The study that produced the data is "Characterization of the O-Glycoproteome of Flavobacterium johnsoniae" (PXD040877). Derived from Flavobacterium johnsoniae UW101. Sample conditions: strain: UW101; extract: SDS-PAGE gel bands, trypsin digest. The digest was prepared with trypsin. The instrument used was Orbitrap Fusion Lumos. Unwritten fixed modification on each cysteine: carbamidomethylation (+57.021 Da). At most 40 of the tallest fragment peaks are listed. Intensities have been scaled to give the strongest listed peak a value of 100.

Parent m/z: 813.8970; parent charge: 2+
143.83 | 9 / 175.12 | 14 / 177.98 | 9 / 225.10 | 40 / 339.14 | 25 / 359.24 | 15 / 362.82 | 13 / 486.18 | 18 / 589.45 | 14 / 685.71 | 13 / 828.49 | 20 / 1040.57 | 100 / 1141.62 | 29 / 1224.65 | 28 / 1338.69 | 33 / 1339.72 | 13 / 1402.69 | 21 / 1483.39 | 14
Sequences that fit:
* SHNM(ox)TPDQIVEAIR - firm
Calculated mass: 1625.7832 Da; Explained intensity: 80%; Cleavages seen: 7 of 13; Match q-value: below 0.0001; Source protein: Acriflavin resistance protein (Fjoh_4285, A5FBY4); Residues: 195-208; Protein's organism: Flavobacterium johnsoniae; Neutral mass: 1625.779 Da
Ion assignments: y9 (1040.57), b2 (225.10), y12-CH4SO (1338.69), y10 (1141.62), y11-CH4SO (1224.65), b3 (339.14), y12 (1402.69), y7 (828.49), b4 (486.18), y3 (359.24), y1 (175.12)